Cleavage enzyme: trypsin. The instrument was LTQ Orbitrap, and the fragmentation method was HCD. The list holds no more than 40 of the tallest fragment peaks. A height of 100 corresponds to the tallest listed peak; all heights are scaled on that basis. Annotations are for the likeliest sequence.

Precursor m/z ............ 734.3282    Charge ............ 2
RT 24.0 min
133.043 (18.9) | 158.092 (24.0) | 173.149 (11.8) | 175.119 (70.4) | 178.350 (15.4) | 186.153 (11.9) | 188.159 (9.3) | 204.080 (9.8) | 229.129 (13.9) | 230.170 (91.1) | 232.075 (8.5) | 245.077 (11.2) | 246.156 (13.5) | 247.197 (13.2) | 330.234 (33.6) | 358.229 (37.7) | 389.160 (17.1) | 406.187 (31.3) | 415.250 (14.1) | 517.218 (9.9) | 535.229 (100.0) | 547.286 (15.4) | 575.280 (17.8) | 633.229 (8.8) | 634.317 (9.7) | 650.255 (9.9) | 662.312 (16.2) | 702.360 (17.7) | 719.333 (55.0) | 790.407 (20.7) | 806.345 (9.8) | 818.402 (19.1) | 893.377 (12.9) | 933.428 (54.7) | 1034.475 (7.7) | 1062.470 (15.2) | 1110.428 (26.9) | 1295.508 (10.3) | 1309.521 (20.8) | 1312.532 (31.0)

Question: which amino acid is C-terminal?
R (arginine).

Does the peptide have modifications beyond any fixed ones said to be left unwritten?
Yes. Mods: a TMT 6/10/11-plex tag on the N-terminus, carbamidomethylation on C3 and carbamidomethylation on C9.

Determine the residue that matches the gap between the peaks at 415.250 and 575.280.
The gap comes to 160.030. The residue that fits is cysteine (C) with carbamidomethylation, residue mass 160.031.

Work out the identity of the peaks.
175.119 -> y1, 246.156 -> y2, 406.187 -> y3, 535.229 -> y4, 650.255 -> y5, 806.345 -> y7, 893.377 -> y8, 1110.428 -> y10, 358.229 -> b1, 415.250 -> b2, 575.280 -> b3, 662.312 -> b4, 719.333 -> b5, 818.402 -> b6, 933.428 -> b7, 1062.470 -> b8, 158.092 -> y1-NH3, 229.129 -> y2-NH3, 389.160 -> y3-NH3, 517.218 -> y4-H2O, 633.229 -> y5-NH3, 330.234 -> a1, 547.286 -> a3, 634.317 -> a4, 790.407 -> a6, 1034.475 -> a8, 204.080 -> internal C[Carbamidomethyl]A-CO, 232.075 -> internal C[Carbamidomethyl]A, 245.077 -> internal DE, 133.043 -> imm C(cam), 230.170 -> tag ion

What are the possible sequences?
{"[TMT6plex]-QGC[Carbamidomethyl]SGVDEC[Carbamidomethyl]AR": "99%"}

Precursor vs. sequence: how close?
Theoretical m/z 734.3295; mass error -1.8 ppm.

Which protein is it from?
Pre-B-cell leukemia transcription factor-interacting protein 1 (PBXIP1, Q96AQ6, Homo sapiens), residues 586 to 596.

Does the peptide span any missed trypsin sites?
Count: 0.